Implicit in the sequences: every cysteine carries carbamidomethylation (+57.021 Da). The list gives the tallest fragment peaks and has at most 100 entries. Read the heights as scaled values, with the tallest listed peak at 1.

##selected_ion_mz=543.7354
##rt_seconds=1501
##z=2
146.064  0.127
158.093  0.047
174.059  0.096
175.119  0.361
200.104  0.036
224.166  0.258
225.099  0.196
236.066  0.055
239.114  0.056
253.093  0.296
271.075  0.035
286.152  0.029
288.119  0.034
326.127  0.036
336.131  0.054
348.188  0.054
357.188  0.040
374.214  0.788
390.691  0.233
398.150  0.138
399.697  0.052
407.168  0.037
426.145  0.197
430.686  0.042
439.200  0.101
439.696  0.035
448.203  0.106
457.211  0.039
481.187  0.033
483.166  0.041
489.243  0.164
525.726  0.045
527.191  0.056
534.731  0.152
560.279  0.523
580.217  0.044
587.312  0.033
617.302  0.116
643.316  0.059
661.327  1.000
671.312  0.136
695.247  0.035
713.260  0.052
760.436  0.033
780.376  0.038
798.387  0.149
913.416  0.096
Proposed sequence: (ac)-MDHTADAQR - 99%
PTMs: acetylation on the N-terminus | Error: +0.2 ppm | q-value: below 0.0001 | Source protein: Fructose-1,6-bisphosphatase, cytosolic (KK1_027612, A0A151S6X5) | Protein positions: 1-9 | Order not shown by the fragments: A7-Q8
Peak assignments: 175.119 y_1; 374.214 y_3; 489.243 y_4; 560.279 y_5; 661.327 y_6; 798.387 y_7; 399.697 y_7^2; 913.416 y_8; 457.211 y_8^2; 174.059 b_1; 426.145 b_3; 527.191 b_4; 713.260 b_6; 158.093 y_1-NH3; 286.152 y_2-NH3; 357.188 y_3-NH3; 643.316 y_6-H2O; 780.376 y_7-H2O; 390.691 y_7-H2O^2; 448.203 y_8-H2O^2; 271.075 b_2-H2O; 580.217 b_5-H2O; 695.247 b_6-H2O; 146.064 a_1; 398.150 a_3; 534.731 precursor-H2O^2; 200.104 internal AQ; 225.099 internal DH-CO; 239.114 internal HT; 253.093 internal DH; 288.119 internal TAD

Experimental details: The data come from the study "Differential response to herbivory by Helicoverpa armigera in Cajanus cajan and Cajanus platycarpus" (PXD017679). organism=Cajanus cajan. Conditions of this sample: material: leaf. Protein digestion was performed with trypsin. Tandem mass spectra were obtained on Q Exactive HF.